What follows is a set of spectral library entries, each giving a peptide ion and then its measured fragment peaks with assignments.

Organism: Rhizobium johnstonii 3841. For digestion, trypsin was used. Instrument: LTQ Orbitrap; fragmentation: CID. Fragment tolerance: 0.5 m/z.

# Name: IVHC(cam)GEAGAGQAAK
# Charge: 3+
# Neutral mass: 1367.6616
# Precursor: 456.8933
ProductMz, Abund, ion
824.4, 107, b8
797.5, 45, 
796.5, 65, 
767.5, 233, b7
697.5, 53, b6 isotope
696.3, 161, b6
673.4, 142, y8
668.4, 82, a6
654.5, 117, 
628.4, 60, y13 2+
620.5, 76, 
619.7, 84, 
612.2, 107, b13 2+
611.6, 42, 
610.8, 45, 
606.2, 63, 
603.6, 117, y7 isotope
602.4, 594, y7
597.6, 52, 
583.3, 75, 
578.8, 86, y12 2+
576.5, 99, b12 2+
567.2, 54, 
564.6, 47, 
555.2, 102, 
546.5, 82, y6 isotope
545.4, 343, y6
529.1, 62, 
510.4, 57, 
492.7, 54, 
475.3, 138, y5 isotope
474.4, 999, y5
451.0, 122, 
450.2, 254, 
448.3, 696, b9 2+
447.2, 170, 
446.1, 56, 
445.1, 212, 
444.2, 79, 
442.4, 73, 
441.4, 42, 
440.6, 54, 
439.2, 360, b9-H2O 2+
438.3, 42, 
436.3, 92, 
435.5, 67, 
434.3, 139, 
427.2, 56, 
425.7, 113, 
418.3, 60, 
417.2, 71, y4
412.6, 259, 
407.0, 53, 
404.0, 77, 
403.2, 54, 
398.9, 165, 
384.3, 368, b7 2+
370.2, 224, 
361.8, 53, 
348.7, 123, b6 2+
337.3, 207, y8 2+
334.6, 45, 
301.8, 183, y7 2+
273.3, 108, y6 2+
Match probability: 99%

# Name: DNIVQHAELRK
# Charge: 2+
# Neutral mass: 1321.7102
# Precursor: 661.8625
ProductMz, Abund, ion
1020.7, 44, b9
981.7, 16, y8 isotope
980.7, 141, y8
907.5, 130, b8
881.6, 203, y7
864.7, 33, 
863.6, 39, y7-H2O
852.7, 30, 
778.4, 51, b7
754.4, 20, y6 isotope
753.5, 240, y6
750.5, 16, 
735.6, 39, y6-H2O
707.4, 61, b6
654.1, 37, 
653.1, 999, p-H2O 2+
652.2, 131, 
644.7, 86, 
643.7, 137, 
640.0, 19, 
638.7, 15, 
630.7, 27, 
626.6, 14, 
625.5, 49, 
616.4, 158, y5
607.5, 14, 
605.8, 14, 
604.5, 483, y10 2+
600.1, 15, 
598.0, 365, 
596.2, 23, 
595.5, 75, 
589.5, 81, 
588.8, 179, b10 2+
587.1, 45, 
580.3, 33, 
566.5, 16, 
561.4, 15, 
548.2, 17, 
547.4, 63, y9 2+
545.5, 37, y4
540.5, 36, 
538.5, 26, 
527.5, 19, 
523.8, 17, 
495.5, 31, 
490.8, 90, y8 2+
488.5, 27, 
467.8, 16, 
442.5, 27, 
441.8, 18, 
432.7, 25, 
417.5, 20, y3 isotope
416.4, 132, y3
399.3, 14, 
398.3, 15, 
377.3, 34, y6 2+
369.0, 23, 
343.2, 108, b3
315.1, 26, 
303.3, 18, y2
288.2, 56, 
230.1, 83, b2
212.1, 23, b2-H2O
Match probability: 99%

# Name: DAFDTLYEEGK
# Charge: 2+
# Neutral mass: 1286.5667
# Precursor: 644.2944
ProductMz, Abund, ion
1141.2, 45, 
1101.6, 196, y9
1084.5, 139, b9
1083.5, 54, y9-H2O
1066.2, 24, 
955.6, 75, 
954.5, 406, y8
952.3, 72, 
937.3, 42, y8-H2O isotope
936.5, 73, y8-H2O
900.6, 52, 
874.3, 30, 
863.7, 22, 
843.2, 31, 
840.6, 42, y7 isotope
839.5, 260, y7
838.9, 31, 
836.3, 28, 
833.7, 23, 
826.4, 135, b7
818.4, 25, 
808.3, 38, 
803.6, 41, 
738.5, 155, y6
703.4, 25, 
663.4, 268, b6
637.1, 29, 
636.1, 47, 
635.2, 999, p-H2O 2+
632.1, 62, 
630.4, 22, 
629.4, 99, 
626.4, 110, y5 isotope
625.4, 545, y5
623.1, 55, 
622.1, 110, 
617.5, 38, 
616.8, 50, 
613.5, 47, 
612.8, 27, 
608.8, 27, 
607.6, 40, 
603.5, 22, 
601.4, 34, 
565.3, 25, 
556.5, 36, 
555.4, 32, 
552.7, 30, 
551.4, 309, y9 2+
550.3, 85, b5
548.3, 27, 
543.7, 53, 
542.4, 169, y9-H2O 2+
529.5, 28, 
528.4, 22, 
522.5, 51, 
506.2, 29, 
462.4, 188, y4
449.3, 103, b4
334.1, 56, 
333.2, 79, y3
315.3, 48, y3-H2O
289.1, 93, 
204.2, 40, y2
Match probability: 99%

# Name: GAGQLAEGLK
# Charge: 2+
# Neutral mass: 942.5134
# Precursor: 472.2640
ProductMz, Abund, ion
881.5, 40, 
815.5, 161, y8
797.5, 509, b9
783.6, 63, 
779.5, 110, b9-H2O
765.4, 170, 
758.6, 31, y7
737.6, 65, 
657.0, 80, 
656.2, 45, 
651.5, 110, 
648.3, 29, 
633.5, 69, 
630.5, 353, y6
628.7, 50, 
627.4, 118, b7
618.7, 46, 
609.4, 38, b7-H2O
600.6, 33, 
585.3, 45, 
556.8, 349, 
556.0, 56, 
551.4, 34, 
517.4, 390, y5
501.2, 31, 
498.4, 56, b6
481.4, 51, 
465.8, 415, 
465.1, 66, 
463.3, 999, p-H2O 2+
462.2, 175, 
460.6, 118, 
459.8, 189, 
457.5, 37, 
456.5, 63, 
454.9, 226, 
454.3, 105, 
453.3, 59, 
452.0, 29, 
451.2, 58, 
450.4, 148, 
449.6, 99, 
446.2, 188, y4
443.7, 52, 
441.4, 63, 
440.7, 35, 
439.5, 32, 
436.5, 33, 
427.3, 156, b5
419.3, 38, 
410.3, 93, b5-NH3
408.2, 179, y8 2+
399.7, 69, 
379.6, 49, 
370.8, 28, 
317.1, 91, y3
314.3, 61, b4
301.1, 35, 
284.2, 53, 
260.2, 28, y2
186.0, 58, 
179.2, 106, 
161.1, 41, 
147.0, 62, 
Match probability: 99%